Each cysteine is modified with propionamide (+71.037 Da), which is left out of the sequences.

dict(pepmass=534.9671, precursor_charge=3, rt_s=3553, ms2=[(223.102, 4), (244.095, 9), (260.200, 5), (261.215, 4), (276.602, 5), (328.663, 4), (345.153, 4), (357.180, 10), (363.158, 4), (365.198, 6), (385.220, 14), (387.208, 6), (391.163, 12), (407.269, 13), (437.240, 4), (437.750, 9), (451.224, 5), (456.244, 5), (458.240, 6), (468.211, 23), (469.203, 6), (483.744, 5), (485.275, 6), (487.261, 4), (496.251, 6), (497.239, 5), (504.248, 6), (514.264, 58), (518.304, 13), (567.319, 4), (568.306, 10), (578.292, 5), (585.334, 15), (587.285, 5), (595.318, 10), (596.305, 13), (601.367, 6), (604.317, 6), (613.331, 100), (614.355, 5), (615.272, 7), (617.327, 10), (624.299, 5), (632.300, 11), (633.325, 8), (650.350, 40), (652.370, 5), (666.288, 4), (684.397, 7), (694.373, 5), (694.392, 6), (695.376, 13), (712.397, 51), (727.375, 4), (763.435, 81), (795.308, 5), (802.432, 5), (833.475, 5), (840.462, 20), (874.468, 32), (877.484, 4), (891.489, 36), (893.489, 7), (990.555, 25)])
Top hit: KQQEVVQIDQFLK, 99%
Molecular formula: C72H119N19O22 | Intensity explained: 73% | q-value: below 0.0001 | Protein: F-box only protein 41 (FBXO41, Q8TF61) | Protein positions: 300-312 | Organism: Homo sapiens | Residues whose order the peaks leave open: K1-Q3, D9-Q10, L12-K13
Assigned peaks: b5+ at 613.331; y6+ at 763.435; b4+ at 514.264; b6+ at 712.397; y5+ at 650.350; y7+ at 891.489; y7-NH3+ at 874.468; y8+ at 990.555; b7+ at 840.462; a5+ at 585.334; b3+ at 385.220; y4-NH3+ at 518.304; b5-NH3+ at 596.305; b6-NH3+ at 695.376; y3+ at 407.269; int DQF at 391.163; b5-H2O+ at 595.318; int QEV at 357.180; int DQ at 244.095; y5-NH3+ at 633.325; int IDQF at 504.248; b4-H2O+ at 496.251; b6-H2O+ at 694.392; y2+ at 260.200; int QEVV at 456.244; b4-NH3+ at 497.239; y7-H2O++ at 437.240

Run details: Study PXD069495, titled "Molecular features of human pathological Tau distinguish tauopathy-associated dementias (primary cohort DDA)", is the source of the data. organism=Homo sapiens. Proteolytic enzyme: trypsin. The data come from timsTOF Pro.